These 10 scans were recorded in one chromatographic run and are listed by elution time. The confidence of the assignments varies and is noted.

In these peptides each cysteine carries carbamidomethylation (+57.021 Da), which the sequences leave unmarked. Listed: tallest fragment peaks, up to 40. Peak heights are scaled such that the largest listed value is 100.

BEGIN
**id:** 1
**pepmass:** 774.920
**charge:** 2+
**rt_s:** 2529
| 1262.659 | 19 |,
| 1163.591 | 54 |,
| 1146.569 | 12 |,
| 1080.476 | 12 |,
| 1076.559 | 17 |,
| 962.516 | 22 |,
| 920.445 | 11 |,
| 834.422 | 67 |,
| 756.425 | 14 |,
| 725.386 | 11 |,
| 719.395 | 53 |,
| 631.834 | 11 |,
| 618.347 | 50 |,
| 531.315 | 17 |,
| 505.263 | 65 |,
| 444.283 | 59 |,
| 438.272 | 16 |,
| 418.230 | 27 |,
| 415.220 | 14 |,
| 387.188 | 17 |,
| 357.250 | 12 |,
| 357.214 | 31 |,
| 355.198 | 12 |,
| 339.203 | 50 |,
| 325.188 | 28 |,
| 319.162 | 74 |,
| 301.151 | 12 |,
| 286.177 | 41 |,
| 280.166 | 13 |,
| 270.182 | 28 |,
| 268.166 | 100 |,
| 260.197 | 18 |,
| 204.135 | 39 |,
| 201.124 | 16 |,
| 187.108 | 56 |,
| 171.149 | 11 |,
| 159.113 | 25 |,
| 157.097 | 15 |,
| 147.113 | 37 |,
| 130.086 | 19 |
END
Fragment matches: {"y1 +K": 147.113, "y2 +L": 260.197, "y4 +PS": 444.283, "y5 +S": 531.315, "y6 +S": 618.347, "y7 +T": 719.395, "y8 +D": 834.422, "y9 +K": 962.516, "y10 +N": 1076.559, "y11 +S": 1163.591, "y12 +V": 1262.659, "y12++": 631.834, "b2 +VS": 187.108, "b3 +V": 286.177, "y1-NH3": 130.086, "y11-NH3": 1146.569, "b3-H2O": 268.166, "a2": 159.113, "int(SL)": 201.124, "int(VSN)": 301.151}
Candidate peptides:
1) VSVVSNKDTSSPSLK at M+1, 99%

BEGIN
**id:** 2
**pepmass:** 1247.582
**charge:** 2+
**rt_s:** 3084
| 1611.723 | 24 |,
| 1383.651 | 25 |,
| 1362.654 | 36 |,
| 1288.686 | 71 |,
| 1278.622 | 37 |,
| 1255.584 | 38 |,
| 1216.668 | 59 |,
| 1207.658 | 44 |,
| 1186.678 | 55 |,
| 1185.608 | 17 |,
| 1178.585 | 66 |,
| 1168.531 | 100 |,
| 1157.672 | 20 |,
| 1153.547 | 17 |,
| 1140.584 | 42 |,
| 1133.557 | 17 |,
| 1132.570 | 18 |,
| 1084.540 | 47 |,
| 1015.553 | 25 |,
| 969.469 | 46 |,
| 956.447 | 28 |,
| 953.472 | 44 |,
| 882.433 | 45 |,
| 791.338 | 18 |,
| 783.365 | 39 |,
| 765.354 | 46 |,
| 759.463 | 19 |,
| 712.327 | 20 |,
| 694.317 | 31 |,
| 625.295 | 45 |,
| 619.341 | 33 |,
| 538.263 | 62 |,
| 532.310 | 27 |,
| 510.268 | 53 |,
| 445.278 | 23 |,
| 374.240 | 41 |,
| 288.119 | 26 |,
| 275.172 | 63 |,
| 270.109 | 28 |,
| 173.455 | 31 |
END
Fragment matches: {"y3 +GAK": 275.172, "y4 +V": 374.240, "y5 +A": 445.278, "y6 +S": 532.310, "y7 +S": 619.341, "y10 +GNY": 953.472, "y12 +AE": 1153.547, "y17": 1611.723, "b3 +ASE": 288.119, "b5 +LH": 538.263, "b6 +S": 625.295, "b7 +S": 712.327, "b8 +A": 783.365, "b9 +V": 882.433, "b3-H2O": 270.109, "b7-H2O": 694.317, "b8-H2O": 765.354, "a5": 510.268}
Candidate peptides:
1) ASELHSSAVGADNTAEGNYSSAVGAK at M+1, 99%

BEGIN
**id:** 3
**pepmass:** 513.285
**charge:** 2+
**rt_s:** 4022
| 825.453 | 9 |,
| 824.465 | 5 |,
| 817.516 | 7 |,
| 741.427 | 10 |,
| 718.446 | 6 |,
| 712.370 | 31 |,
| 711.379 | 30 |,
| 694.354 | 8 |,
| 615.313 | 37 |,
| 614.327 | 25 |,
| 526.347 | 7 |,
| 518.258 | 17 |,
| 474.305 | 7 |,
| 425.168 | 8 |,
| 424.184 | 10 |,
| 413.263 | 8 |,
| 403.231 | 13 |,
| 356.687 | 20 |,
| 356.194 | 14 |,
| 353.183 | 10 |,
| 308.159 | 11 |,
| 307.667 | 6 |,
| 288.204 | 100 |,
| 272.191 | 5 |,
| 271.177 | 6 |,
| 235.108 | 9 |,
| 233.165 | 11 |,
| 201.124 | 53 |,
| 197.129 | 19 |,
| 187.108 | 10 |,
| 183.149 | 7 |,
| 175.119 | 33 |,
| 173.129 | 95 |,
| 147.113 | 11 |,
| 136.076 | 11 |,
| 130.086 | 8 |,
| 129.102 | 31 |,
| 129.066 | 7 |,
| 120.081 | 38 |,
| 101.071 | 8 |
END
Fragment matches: {"y1 +R": 175.119, "y2 +I": 288.204, "y3 +D": 403.231, "y4 +N(+0.98)": 518.258, "y5 +P": 615.313, "y5++": 308.159, "y6 +P": 712.370, "y6++": 356.687, "y7 +L": 825.453, "b2 +SI": 201.124, "y2-NH3": 271.177, "y6-H2O": 694.354, "a2": 173.129, "int(PPN(+0.98)D)": 425.168}
Candidate peptides:
1) SILPPN(+0.98)DIR, 98%

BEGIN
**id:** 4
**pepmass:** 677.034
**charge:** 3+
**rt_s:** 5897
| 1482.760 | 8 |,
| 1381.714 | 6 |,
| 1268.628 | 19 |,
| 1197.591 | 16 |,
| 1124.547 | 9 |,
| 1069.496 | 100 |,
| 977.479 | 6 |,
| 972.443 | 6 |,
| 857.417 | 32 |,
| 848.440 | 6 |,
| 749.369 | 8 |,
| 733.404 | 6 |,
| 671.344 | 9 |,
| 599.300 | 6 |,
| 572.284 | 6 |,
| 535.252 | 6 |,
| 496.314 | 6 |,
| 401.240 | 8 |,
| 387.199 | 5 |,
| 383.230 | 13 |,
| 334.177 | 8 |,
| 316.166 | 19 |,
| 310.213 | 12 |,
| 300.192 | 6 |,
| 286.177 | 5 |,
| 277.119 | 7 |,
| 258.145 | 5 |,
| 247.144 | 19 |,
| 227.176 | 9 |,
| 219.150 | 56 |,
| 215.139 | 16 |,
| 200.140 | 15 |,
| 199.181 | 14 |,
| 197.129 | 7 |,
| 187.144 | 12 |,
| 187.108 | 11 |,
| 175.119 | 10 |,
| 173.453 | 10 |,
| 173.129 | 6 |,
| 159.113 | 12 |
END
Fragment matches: {"y1 +R": 175.119, "y4 +YSF": 572.284, "y7 +GEV": 857.417, "y8 +N(+0.98)": 972.443, "y9 +P": 1069.496, "y9++": 535.252, "y10 +K": 1197.591, "y10++": 599.300, "y11 +A": 1268.628, "y12 +L": 1381.714, "y13 +T": 1482.760, "b2 +FV": 247.144, "b3 +S": 334.177, "b3-H2O": 316.166, "a2": 219.150, "int(VS-CO)": 159.113, "int(VS)": 187.108, "int(IT-CO)": 187.144, "int(IT-H2O)": 197.129, "int(AK)": 200.140, "int(IT)": 215.139, "int(VSV)": 286.177, "int(SVI)": 300.192, "int(SVIT)": 401.240}
Candidate peptides:
1) FVSVITLAKPN(+0.98)GEVYSFR at M+1, 85%

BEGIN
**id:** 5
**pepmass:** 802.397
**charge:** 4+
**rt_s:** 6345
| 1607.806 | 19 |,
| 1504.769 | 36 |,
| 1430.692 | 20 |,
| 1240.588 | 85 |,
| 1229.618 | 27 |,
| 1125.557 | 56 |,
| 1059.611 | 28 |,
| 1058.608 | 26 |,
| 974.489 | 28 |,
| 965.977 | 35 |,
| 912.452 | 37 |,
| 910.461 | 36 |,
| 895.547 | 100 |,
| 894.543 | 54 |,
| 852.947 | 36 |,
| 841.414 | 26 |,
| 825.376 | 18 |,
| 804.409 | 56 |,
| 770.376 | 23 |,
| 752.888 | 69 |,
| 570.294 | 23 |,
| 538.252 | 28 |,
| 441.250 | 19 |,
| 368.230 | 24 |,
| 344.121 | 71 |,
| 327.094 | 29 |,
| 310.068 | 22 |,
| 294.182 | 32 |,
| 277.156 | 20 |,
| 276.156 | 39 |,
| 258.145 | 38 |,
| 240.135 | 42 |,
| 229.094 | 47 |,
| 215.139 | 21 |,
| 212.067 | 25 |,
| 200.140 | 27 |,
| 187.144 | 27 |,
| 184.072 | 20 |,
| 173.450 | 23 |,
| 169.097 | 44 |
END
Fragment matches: {"y2 +FK": 294.182, "y3 +F": 441.250, "y4 +E": 570.294, "y6 +AE": 770.376, "y7 +A": 841.414, "y8 +A": 912.452, "y12": 1240.588, "y16": 1607.806, "y16++": 804.409, "b2 +AP": 169.097, "b10": 1125.557, "y2-NH3": 277.156, "b19-H2O++": 974.489, "int(PAA)": 240.135, "int(TGV)": 258.145, "int(PAAK)": 368.230}
Candidate peptides:
1) APTDYLLHVDSETGVPAAKDGGVAAAEEFFK at M+1, 90%

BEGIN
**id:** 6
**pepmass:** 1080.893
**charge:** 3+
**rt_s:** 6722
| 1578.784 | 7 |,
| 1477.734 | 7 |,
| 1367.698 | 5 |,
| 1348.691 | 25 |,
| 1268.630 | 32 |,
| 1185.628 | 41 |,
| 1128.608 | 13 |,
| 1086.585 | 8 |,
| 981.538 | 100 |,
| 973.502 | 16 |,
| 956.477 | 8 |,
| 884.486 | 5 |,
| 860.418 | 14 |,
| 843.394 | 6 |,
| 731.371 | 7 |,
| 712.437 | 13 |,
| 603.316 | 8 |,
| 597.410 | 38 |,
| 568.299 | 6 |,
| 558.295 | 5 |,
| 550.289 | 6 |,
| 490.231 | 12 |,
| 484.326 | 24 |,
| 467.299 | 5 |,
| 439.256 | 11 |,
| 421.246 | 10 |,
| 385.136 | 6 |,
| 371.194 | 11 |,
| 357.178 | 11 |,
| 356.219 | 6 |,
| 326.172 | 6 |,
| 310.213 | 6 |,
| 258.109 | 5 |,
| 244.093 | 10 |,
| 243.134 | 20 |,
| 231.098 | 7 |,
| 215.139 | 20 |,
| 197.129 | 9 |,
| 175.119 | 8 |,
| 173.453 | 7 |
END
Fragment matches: {"y1 +R": 175.119, "b2 +TI": 215.139, "b12": 1477.734, "y5-NH3": 558.295, "b2-H2O": 197.129, "b3-H2O": 326.172, "b5-H2O": 568.299}
Candidate peptides:
1) TIEEIRETVYDQLLNYQKNVTDTVAER, 60%

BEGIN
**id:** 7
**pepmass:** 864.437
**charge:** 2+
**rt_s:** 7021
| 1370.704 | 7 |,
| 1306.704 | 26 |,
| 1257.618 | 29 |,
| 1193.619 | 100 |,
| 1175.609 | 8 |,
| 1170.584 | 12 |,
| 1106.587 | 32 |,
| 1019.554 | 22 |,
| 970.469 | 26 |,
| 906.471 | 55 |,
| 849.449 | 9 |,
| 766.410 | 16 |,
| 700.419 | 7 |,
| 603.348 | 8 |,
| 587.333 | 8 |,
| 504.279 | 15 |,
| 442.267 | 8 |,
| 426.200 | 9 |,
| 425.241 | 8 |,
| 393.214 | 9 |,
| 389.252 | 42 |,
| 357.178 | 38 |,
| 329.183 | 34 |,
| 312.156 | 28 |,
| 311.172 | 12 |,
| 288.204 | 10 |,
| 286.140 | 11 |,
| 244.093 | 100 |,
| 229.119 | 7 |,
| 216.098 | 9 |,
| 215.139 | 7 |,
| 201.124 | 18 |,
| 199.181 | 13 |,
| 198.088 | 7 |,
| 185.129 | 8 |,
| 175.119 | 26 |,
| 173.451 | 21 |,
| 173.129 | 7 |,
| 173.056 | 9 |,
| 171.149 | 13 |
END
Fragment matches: {"y1 +R": 175.119, "y2 +L": 288.204, "y3 +T": 389.252, "y4 +D": 504.279, "y5 +V": 603.348, "y6 +Y": 766.410, "y8 +GM(+15.99)": 970.469, "y10 +SL": 1170.584, "y11 +S": 1257.618, "y12 +I": 1370.704, "b2 +GD": 173.056, "b3 +A": 244.093, "b4 +L": 357.178, "y7-CH4SO": 849.449, "y8-CH4SO": 906.471, "y9-CH4SO": 1019.554, "y10-CH4SO": 1106.587, "y11-CH4SO": 1193.619, "y12-CH4SO": 1306.704, "a3": 216.098, "a4": 329.183, "int(IS-CO)": 173.129, "int(AL)": 185.129, "int(IS)": 201.124, "int(TL)": 215.139}
Candidate peptides:
1) GDALISSLGM(+15.99)YVDTLR at M+1, 99%

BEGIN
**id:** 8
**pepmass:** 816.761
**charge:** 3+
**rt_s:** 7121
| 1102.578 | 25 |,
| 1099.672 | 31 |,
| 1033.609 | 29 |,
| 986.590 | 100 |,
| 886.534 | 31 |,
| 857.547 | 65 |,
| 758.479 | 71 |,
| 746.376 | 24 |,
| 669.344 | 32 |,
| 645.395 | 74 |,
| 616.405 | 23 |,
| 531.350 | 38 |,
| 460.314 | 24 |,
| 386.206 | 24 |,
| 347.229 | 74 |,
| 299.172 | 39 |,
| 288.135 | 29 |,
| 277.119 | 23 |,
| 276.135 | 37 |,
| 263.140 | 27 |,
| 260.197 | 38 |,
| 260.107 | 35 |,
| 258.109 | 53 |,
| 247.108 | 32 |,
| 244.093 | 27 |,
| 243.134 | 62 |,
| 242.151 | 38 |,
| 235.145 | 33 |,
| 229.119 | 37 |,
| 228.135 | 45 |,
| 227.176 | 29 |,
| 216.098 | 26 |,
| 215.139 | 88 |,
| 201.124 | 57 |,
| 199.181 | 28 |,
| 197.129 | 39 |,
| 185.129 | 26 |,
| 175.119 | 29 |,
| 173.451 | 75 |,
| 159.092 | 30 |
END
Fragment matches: {"y2 +LK": 260.197, "y3 +S": 347.229, "y4 +L": 460.314, "y5 +A": 531.350, "y6 +N": 645.395, "y7 +I": 758.479, "y8 +V": 857.547, "y9 +E": 986.590, "y10 +L": 1099.672, "b3 +GAE": 258.109, "int(VGA)": 228.135, "int(AAV)": 242.151, "int(INA)": 299.172, "int(GTNL)": 386.206}
Candidate peptides:
1) GAEYSN(+0.98)GVGAAVGTNLEVINALSLK, 65%
2) GAEYSNGVGAAVGTN(+0.98)LEVINALSLK, 10%
Same sequence; the site is what is uncertain.

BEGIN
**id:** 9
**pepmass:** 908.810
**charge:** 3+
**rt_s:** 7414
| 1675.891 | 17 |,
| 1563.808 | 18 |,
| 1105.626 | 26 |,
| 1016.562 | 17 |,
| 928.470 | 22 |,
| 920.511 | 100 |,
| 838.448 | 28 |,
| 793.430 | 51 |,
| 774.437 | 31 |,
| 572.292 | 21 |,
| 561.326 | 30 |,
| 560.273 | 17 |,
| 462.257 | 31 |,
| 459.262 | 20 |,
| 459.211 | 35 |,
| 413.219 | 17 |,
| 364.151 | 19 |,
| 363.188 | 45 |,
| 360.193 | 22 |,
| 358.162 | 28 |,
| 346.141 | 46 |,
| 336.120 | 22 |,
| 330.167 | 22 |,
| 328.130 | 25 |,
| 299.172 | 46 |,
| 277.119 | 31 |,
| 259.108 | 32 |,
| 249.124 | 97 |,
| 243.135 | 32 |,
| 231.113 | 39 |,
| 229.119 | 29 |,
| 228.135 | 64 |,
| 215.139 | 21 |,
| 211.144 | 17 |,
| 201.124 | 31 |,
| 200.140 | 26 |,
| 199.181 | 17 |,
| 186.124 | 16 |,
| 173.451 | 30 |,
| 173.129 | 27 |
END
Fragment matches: {"y3 +SEK": 363.188, "y4 +V": 462.257, "y5 +V": 561.326, "y8 +PYV": 920.511, "y10 +GK": 1105.626, "y15": 1675.891, "y15++": 838.448, "b2 +EF": 277.119, "b3 +S": 364.151, "b2-H2O": 259.108, "b3-H2O": 346.141, "b5-H2O": 560.273, "a2": 249.124, "int(SL-CO)": 173.129, "int(GK)": 186.124, "int(LN-CO)": 200.140, "int(SL)": 201.124, "int(LT)": 215.139, "int(LN)": 228.135, "int(DL)": 229.119, "int(LE)": 243.135, "int(LTD)": 330.167, "int(DLE)": 358.162, "int(PYV)": 360.193, "int(TDLE)": 459.211, "int(PYVV)": 459.262}
Candidate peptides:
1) EFSLTDLEILNDDLGKPYVVVSEK at M+1, 90%

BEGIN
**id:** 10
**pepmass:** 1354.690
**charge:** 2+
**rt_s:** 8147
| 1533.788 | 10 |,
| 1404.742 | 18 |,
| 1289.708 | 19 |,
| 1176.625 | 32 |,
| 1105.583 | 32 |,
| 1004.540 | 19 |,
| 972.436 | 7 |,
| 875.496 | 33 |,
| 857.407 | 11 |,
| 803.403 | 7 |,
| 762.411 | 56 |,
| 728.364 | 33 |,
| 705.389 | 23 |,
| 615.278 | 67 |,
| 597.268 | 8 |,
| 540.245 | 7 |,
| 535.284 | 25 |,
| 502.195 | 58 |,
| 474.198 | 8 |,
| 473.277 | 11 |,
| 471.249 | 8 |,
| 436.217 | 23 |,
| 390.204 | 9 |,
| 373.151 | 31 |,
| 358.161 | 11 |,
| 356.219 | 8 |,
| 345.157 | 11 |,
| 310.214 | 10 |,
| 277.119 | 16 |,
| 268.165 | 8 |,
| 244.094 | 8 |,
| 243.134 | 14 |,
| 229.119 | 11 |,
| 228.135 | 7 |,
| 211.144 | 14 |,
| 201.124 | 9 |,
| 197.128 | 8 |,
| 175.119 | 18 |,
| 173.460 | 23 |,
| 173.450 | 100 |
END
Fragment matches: {"y1 +R": 175.119, "y4 +SSS": 436.217, "y5 +V": 535.284, "y7 +GI": 705.389, "y8 +G": 762.411, "y9 +I": 875.496, "y10 +E": 1004.540, "y11 +T": 1105.583, "y12 +A": 1176.625, "y13 +L": 1289.708, "y14 +D": 1404.742, "y15 +E": 1533.788, "int(IGG)": 228.135, "int(ELL)": 356.219, "int(LED)": 358.161, "int(FEL)": 390.204, "int(LLED)": 471.249}
Candidate peptides:
1) GVGSKQN(+0.98)FELLEDLATEIGGIVSSSR at M+1, 60%
2) GVGSKQ(+0.98)NFELLEDLATEIGGIVSSSR at M+1, 20%
3) GVGSKQNFELLEDLATEIGGIVSSSR at M+2, 10%
The 1 Da shift has two readings: isotope or deamidation.

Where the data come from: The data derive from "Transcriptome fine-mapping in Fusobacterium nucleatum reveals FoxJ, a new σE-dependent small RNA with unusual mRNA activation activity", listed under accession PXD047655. The sample was obtained from Fusobacterium nucleatum subsp. nucleatum ATCC 23726. The sample: strain: ATCC 23726; material: cells; genome: NZ_CP028109.1. The proteins were cleaved with trypsin. The fragmentation method was HCD, and the measurements were made on Orbitrap Fusion.